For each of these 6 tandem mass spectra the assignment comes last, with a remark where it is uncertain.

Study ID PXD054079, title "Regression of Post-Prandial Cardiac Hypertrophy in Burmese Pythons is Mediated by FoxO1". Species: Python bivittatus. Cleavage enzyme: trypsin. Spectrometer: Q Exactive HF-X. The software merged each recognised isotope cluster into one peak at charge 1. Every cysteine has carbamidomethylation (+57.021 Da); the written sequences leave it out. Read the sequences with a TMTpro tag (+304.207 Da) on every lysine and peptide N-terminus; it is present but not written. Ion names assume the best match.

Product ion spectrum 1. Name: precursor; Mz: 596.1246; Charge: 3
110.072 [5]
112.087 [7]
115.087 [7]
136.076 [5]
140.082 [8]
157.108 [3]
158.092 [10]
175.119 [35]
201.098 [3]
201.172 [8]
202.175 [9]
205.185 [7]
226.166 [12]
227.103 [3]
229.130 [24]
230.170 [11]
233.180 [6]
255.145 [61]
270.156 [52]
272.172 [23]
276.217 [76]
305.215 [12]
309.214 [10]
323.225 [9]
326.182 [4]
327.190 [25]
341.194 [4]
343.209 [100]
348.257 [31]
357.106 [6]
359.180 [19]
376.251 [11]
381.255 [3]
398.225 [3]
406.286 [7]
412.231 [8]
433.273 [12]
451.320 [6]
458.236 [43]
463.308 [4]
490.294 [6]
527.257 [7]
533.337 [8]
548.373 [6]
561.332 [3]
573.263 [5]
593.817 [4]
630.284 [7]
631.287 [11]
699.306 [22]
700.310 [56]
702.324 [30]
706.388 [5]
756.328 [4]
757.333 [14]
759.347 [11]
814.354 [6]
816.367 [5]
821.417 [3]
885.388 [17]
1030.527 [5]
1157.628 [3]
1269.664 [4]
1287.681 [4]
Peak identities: no ion series assigned
Peptide call: no confident match

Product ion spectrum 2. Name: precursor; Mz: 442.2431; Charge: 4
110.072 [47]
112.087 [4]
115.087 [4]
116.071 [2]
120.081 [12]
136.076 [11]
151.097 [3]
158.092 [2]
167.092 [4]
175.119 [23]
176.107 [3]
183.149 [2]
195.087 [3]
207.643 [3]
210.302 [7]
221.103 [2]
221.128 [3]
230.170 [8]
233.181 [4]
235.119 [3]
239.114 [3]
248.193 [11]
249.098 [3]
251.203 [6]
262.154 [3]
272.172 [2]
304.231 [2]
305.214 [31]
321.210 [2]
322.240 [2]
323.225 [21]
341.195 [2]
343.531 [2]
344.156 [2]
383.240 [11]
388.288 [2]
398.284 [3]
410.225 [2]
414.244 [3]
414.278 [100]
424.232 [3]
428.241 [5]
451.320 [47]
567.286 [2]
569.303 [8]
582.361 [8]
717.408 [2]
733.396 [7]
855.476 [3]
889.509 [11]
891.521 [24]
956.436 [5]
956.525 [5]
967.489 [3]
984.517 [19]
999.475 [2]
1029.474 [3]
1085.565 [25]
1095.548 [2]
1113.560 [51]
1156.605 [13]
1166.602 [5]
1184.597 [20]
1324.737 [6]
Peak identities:
451.320	y1 +K
582.361	y2 +M
855.476	b4
428.241	b4^2
984.517	b5 +E
1113.560	b6 +E
1184.597	b7 +A
967.489	b5-NH3
1095.548	b6-H2O
414.278	a1
956.525	a5
1085.565	a6
1156.605	a7
110.072	immonium H
112.087	immonium R-NH3
305.214	whole tag
Peptide call: HRQEEEAMK [0.80]

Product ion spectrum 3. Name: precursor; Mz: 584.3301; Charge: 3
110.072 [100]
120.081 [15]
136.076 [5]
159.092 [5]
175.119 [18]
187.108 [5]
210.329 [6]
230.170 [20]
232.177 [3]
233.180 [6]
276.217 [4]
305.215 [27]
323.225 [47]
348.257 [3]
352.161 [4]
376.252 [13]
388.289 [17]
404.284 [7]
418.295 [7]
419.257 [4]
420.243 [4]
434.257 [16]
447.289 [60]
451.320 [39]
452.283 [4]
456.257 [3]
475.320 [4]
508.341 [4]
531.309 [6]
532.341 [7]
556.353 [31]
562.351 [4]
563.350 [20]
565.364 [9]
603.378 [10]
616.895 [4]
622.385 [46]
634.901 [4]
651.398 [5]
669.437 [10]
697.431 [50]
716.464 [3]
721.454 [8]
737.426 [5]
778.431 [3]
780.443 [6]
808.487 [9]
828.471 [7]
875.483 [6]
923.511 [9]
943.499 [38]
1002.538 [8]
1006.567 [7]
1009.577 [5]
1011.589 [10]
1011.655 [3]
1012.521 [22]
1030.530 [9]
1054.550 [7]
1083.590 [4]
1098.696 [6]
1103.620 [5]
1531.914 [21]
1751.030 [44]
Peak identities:
451.320	y1 +K
565.364	y2 +N
622.385	y3 +G
721.454	y4 +V
808.487	y5 +S
923.511	y6 +D
1054.550	y7 +M
376.252	b1 +A
447.289	b2 +A
697.431	b4 +HL
828.471	b5 +M
943.499	b6 +D
1030.530	b7 +S
1012.521	b7-H2O
348.257	a1
556.353	a3
669.437	a4
1002.538	a7
187.108	internal SV
110.072	immonium H
305.215	whole tag
Peptide call: AAHLMDSVGNK [0.99]

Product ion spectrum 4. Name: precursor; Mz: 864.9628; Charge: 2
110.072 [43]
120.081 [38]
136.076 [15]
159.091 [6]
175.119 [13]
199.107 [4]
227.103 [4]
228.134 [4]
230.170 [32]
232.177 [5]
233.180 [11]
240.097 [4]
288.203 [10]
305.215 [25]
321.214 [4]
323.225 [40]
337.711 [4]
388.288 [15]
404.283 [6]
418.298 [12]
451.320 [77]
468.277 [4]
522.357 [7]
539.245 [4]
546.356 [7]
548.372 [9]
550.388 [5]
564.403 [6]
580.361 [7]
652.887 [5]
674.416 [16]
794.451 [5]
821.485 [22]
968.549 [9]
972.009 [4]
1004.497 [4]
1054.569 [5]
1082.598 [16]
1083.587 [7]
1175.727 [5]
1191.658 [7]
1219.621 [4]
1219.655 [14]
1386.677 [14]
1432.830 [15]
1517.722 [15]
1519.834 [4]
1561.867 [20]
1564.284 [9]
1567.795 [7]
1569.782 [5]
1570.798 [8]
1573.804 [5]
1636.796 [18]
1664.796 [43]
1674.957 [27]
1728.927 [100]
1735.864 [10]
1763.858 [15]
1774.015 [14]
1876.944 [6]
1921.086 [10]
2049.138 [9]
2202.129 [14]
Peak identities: no ion series assigned
Peptide call: unassigned

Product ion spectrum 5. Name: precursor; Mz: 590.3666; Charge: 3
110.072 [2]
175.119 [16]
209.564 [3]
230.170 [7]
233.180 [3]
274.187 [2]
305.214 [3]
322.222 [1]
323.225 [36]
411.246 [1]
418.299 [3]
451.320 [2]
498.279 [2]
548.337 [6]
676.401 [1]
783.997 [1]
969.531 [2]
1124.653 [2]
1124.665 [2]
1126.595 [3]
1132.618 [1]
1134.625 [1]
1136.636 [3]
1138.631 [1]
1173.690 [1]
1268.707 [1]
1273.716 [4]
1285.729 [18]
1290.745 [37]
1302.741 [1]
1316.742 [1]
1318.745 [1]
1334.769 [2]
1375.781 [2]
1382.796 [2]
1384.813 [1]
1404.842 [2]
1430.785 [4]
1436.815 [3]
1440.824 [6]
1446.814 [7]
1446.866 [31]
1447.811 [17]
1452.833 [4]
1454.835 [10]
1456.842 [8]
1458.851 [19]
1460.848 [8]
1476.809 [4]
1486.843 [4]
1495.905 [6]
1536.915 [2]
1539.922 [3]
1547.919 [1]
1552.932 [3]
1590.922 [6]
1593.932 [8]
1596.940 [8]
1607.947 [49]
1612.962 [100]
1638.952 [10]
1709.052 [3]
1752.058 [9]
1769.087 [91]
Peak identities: no ion series assigned
Peptide call: no confident match

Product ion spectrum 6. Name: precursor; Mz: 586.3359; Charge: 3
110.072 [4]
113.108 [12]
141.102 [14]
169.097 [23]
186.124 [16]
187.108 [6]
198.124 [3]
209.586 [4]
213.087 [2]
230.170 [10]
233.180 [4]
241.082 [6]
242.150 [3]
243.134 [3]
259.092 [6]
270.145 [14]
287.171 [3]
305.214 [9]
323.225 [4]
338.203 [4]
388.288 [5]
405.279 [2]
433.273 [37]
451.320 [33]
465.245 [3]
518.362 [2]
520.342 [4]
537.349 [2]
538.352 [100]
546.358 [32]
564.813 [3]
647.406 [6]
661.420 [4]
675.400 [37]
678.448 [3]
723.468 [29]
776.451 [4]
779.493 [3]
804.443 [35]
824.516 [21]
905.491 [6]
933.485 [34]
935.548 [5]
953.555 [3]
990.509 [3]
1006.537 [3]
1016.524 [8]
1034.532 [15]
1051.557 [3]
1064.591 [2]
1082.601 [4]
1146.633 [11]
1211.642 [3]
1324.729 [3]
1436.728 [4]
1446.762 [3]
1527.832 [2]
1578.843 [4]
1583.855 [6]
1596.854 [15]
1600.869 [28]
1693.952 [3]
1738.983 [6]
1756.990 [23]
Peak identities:
451.320	y1 +K
1082.601	y6
1211.642	y7 +E
546.358	b2 +LQ
675.400	b3 +E
518.362	a2
647.406	a3
1756.990	parent
110.072	immonium H
305.214	whole tag
Peptide call: LQEALM(+15.99)HYK [0.20]; else LQEEIQNM(+15.99)K [0.15]
Another sequence also explains some of the peaks.